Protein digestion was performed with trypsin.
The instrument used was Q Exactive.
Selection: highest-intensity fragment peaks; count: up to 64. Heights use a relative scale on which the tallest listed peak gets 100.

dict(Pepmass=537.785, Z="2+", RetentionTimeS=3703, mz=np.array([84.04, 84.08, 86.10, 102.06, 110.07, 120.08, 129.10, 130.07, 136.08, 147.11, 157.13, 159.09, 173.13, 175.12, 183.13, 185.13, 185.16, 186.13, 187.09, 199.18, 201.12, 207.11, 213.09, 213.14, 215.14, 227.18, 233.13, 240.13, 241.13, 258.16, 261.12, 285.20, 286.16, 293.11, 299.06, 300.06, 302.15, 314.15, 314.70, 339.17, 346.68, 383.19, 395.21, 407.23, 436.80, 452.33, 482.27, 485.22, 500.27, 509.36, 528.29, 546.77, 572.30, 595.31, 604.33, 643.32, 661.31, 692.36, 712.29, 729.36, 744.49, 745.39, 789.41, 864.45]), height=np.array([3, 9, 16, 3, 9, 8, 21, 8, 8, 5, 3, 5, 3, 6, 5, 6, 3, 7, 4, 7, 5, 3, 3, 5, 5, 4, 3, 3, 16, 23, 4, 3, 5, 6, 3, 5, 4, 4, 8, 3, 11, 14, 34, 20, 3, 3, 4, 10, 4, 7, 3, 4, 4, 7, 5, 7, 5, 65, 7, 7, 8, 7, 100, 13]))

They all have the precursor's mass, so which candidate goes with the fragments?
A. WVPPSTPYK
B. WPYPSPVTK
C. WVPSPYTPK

A; WVPPSTPYK. The matched b and y ions number 8 for A, 1 for B and 6 for C.

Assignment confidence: 0.98
Peak assignments: immonium K-NH3 = 84.08, y1-H2O = 129.10, immonium Y = 136.08, y1 = 147.11, immonium W = 159.09, internal PY-CO = 233.13, a2 = 258.16, internal PY = 261.12, b2 = 286.16, y6++ = 346.68, internal PPST = 383.19, y7++ = 395.21, y3 = 407.23, y5 = 595.31, y6 = 692.36, y7 = 789.41